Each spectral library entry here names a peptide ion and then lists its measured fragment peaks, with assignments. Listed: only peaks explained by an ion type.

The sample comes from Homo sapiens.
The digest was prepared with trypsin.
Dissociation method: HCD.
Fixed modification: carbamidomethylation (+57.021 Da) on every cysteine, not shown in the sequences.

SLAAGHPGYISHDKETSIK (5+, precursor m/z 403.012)
110.072; I=14 immonium H
115.088; I=11 internal AA-28
129.103; I=6 y1-18
130.087; I=4 y1-17
143.083; I=6 internal AA
147.114; I=6 y1
155.082; I=2 internal PG
167.094; I=8 internal GH-28
173.130; I=100 a2
195.089; I=32 internal GH
201.125; I=15 b2
235.120; I=2 internal HP
266.126; I=17 internal AGH
318.147; I=5 internal PGY
337.164; I=3 internal AAGH
448.279; I=4 y4
492.262; I=2 y13^3
492.594; I=4 y13^3+i
522.773; I=4 y9^2
556.952; I=3 y15^3
557.287; I=5 y15^3+i
577.324; I=2 y5
580.632; I=7 y16^3
580.967; I=9 y16^3+i
689.356; I=3 y12^2
705.420; I=4 y6
728.879; I=2 y13-18^2
729.383; I=3 y13-18^2+i
737.886; I=27 y13^2
738.387; I=29 y13^2+i
820.446; I=5 y7
1044.539; I=4 y9
P(correct): 99%

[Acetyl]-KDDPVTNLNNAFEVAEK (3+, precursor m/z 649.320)
201.123; I=28 internal VT
277.118; I=22 internal FE
300.156; I=20 internal EVA
347.192; I=24 y3
401.166; I=26 b3
446.259; I=23 y4
447.222; I=27 internal AFEV
498.219; I=20 b4
568.764; I=11 b10-17^2
575.303; I=38 y5
577.269; I=14 b10^2
597.284; I=29 b5
680.323; I=20 b6-18
722.370; I=100 y6
793.405; I=40 y7
795.347; I=33 b7-17
812.379; I=37 b7
907.448; I=47 y8
925.448; I=43 b8
1004.466; I=25 y9-17
1021.499; I=37 y9
1022.489; I=28 b9-17
P(correct): 99%

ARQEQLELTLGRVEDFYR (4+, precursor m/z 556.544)
101.072; I=23 immonium Q
102.055; I=44 immonium E
120.081; I=83 immonium F
136.076; I=47 immonium Y
175.119; I=76 y1
485.249; I=100 b4
521.261; I=30 y8^2
577.798; I=28 y9^2
578.303; I=31 y9^2+i
613.305; I=73 b5
628.322; I=58 y10^2
684.866; I=55 y11^2
698.389; I=27 b12^2
726.388; I=24 b6
749.390; I=24 y12^2
855.433; I=31 b7
P(correct): 99%

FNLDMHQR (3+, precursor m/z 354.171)
104.053; I=4 immonium M
110.072; I=6 immonium H
120.081; I=100 immonium F
175.119; I=16 y1
200.139; I=12 internal NL-28
220.622; I=7 y3^2
228.134; I=5 internal NL
229.118; I=2 internal LD
286.142; I=8 y4^2
303.177; I=11 y2
343.656; I=8 y5^2
400.197; I=9 y6^2
440.237; I=15 y3
448.705; I=12 y7-17^2
457.219; I=6 y7^2
571.277; I=16 y4
686.304; I=25 y5
P(correct): 99%